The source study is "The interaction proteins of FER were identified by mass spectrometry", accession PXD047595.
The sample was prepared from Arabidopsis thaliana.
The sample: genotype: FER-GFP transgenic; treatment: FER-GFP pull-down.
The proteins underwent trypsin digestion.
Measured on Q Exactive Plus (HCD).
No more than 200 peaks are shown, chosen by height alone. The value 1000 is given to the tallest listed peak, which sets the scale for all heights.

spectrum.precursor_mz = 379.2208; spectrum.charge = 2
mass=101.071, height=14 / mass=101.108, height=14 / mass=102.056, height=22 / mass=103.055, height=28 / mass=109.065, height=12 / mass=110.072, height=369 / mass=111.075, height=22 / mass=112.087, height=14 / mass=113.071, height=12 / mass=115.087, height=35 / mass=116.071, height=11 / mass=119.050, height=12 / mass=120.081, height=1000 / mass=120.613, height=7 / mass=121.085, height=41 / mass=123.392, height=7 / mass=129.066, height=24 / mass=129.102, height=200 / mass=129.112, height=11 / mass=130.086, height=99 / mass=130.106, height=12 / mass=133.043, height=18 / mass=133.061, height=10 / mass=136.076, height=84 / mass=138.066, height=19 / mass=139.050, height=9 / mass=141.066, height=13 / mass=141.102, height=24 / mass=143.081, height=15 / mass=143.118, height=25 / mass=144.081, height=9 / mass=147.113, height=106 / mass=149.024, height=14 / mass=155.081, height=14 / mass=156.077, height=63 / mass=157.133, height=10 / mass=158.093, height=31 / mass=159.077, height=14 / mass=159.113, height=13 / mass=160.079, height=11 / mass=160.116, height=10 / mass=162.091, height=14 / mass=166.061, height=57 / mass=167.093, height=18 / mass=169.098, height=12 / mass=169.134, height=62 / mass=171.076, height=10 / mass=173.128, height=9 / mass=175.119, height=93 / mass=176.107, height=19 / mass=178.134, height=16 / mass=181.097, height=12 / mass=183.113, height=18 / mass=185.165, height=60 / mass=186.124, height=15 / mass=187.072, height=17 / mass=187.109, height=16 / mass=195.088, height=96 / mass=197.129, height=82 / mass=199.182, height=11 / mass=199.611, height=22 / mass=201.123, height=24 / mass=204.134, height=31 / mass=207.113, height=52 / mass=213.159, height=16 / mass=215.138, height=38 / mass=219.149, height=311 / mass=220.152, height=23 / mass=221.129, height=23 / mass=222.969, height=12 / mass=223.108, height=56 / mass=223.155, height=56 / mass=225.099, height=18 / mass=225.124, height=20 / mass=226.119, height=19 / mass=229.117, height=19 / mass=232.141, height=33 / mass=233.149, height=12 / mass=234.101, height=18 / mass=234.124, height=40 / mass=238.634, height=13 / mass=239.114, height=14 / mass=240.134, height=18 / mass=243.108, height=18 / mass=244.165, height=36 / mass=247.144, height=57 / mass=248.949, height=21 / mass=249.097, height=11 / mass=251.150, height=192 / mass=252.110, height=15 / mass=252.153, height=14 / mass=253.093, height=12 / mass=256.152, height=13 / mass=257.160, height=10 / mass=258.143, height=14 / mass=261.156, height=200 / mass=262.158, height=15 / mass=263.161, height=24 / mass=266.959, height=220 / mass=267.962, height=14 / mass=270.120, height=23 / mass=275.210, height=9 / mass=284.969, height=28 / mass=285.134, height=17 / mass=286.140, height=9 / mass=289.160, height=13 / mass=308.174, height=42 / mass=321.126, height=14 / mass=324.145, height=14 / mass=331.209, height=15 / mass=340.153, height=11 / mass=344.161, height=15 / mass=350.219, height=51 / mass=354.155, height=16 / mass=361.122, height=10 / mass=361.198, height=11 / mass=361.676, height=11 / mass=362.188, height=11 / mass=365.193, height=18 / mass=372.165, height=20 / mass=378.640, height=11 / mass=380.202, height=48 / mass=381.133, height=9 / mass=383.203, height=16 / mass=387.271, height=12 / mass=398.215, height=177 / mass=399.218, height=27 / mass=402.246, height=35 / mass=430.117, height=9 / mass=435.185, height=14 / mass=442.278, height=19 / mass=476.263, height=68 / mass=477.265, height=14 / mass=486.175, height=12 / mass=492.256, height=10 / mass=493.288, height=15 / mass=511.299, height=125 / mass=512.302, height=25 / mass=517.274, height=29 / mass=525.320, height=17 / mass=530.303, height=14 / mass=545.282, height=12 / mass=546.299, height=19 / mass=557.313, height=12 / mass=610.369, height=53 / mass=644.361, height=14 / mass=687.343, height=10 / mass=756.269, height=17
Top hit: FVLHGGK
Est. probability: 99%
Runners-up: none
Modifications: none
Precursor error: -1.6 ppm
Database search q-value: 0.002
Interpreted peaks:
120.081: F immonium
110.072: H immonium
219.149: a2
261.156: y3
129.102: y1-H2O
251.150: int. LH
398.215: y4
511.299: y5
147.113: y1
130.086: y1-NH3
195.088: int. HG
185.165: int. VL-CO
247.144: b2
223.155: int. LH-CO
610.369: y6
350.219: int. VLH
380.202: y4-H2O
308.174: int. LHG
121.085: F immonium iso1
204.134: y2
399.218: y4 iso1
512.302: y5 iso1
220.152: a2 iso1
111.075: H immonium iso1
199.611: y4(2+)
365.193: int. LHGG
167.093: int. HG-CO
187.109: y2-NH3
213.159: int. VL
262.158: y3 iso1
252.110: int. HGG
186.124: y2-H2O
252.153: int. LH iso1
101.108: K immonium
256.152: y5(2+)
130.106: y1-H2O iso1